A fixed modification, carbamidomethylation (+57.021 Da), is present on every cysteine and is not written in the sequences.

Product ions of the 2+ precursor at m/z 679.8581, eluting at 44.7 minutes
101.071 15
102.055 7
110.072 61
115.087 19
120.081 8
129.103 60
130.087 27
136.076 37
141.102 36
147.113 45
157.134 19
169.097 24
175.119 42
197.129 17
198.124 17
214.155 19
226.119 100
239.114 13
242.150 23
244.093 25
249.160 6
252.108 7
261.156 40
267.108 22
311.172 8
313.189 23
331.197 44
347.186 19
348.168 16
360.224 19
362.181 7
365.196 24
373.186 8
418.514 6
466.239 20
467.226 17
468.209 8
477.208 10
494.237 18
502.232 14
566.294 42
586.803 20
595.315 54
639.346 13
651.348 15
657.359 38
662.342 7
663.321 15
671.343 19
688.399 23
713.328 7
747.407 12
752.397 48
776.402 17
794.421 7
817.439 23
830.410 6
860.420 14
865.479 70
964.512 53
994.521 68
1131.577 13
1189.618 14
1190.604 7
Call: INHEITAIYER, high, 99%
Formula: C60H95N17O19; Intensity explained: 35%; Bonds covered: 7 of 10; Protein: Muscle-specific protein 300 kDa (Msp300, M9MRD1); Species: Drosophila melanogaster
Ion assignments:
865.479 y7
994.521 y8
110.072 imm(H)
752.397 y6
566.294 y9^2
175.119 y1
136.076 imm(Y)
365.196 b3
466.239 a4
671.343 prec-NH3^2
347.186 b3-H2O
494.237 b4
467.226 y3
348.168 b3-NH3
651.348 y5
1131.577 y9
477.208 b4-NH3
102.055 imm(E)

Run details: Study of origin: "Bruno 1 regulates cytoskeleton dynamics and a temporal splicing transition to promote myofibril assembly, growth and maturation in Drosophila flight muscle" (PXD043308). Sample species: Drosophila melanogaster. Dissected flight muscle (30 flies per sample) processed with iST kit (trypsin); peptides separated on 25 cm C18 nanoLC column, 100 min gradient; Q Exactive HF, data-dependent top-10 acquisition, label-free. The sample: material: flight muscle. Proteolytic enzyme: trypsin. Tandem mass spectra were obtained on Q Exactive HF by means of HCD fragmentation.